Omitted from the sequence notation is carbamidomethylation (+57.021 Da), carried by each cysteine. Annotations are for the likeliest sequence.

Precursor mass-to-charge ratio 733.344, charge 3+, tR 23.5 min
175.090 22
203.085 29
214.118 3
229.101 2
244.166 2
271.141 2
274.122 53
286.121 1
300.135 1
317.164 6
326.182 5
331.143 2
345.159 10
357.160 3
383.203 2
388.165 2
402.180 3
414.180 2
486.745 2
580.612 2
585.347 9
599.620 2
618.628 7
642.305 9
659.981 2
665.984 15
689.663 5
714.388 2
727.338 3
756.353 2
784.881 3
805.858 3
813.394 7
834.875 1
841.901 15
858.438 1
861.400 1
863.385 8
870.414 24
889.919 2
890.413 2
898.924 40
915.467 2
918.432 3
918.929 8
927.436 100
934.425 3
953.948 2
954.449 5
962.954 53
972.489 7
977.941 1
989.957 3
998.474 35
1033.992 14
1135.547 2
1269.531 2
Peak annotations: [(244.166, "y2"), (585.347, "y6"), (714.388, "y7"), (858.438, "y9"), (915.467, "y10"), (972.489, "y11"), (486.745, "y11^2+"), (1135.547, "y12"), (784.881, "y16^2+"), (813.394, "y17^2+"), (841.901, "y18^2+"), (870.414, "y19^2+"), (898.924, "y20^2+"), (927.436, "y21^2+"), (962.954, "y22^2+"), (642.305, "y22^3+"), (998.474, "y23^2+"), (665.984, "y23^3+"), (1033.992, "y24^2+"), (689.663, "y24^3+"), (203.085, "b2"), (274.122, "b3"), (345.159, "b4"), (402.180, "b5"), (977.941, "b23^2+"), (889.919, "y20-H2O^2+"), (890.413, "y20-NH3^2+"), (918.432, "y21-H2O^2+"), (918.929, "y21-NH3^2+"), (953.948, "y22-H2O^2+"), (954.449, "y22-NH3^2+"), (989.957, "y23-NH3^2+"), (175.090, "a2"), (317.164, "a4"), (727.338, "parent-H2O^3+"), (214.118, "AAA internal"), (271.141, "AAAG internal")]
Call: MAAAGGGGGGGRYYGGGSEGGRAPK (confident, 99%)
Calculated mass: 2197.0083 Da; Explained intensity: 90%; Bond coverage: 16 of 24; Protein match: Heterogeneous nuclear ribonucleoprotein L (HNRNPL, P14866); Position in protein: 35-59; Protein's organism: Homo sapiens; Neutral mass: 2197.010 Da

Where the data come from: The sample is from Homo sapiens. Sample details: strain: U2OS; treatment: hydroxyurea; time: 2 h; extract: His10-SUMO-2 conjugate purification (denaturing). Proteolysis was carried out with trypsin. Method used for fragmentation: HCD.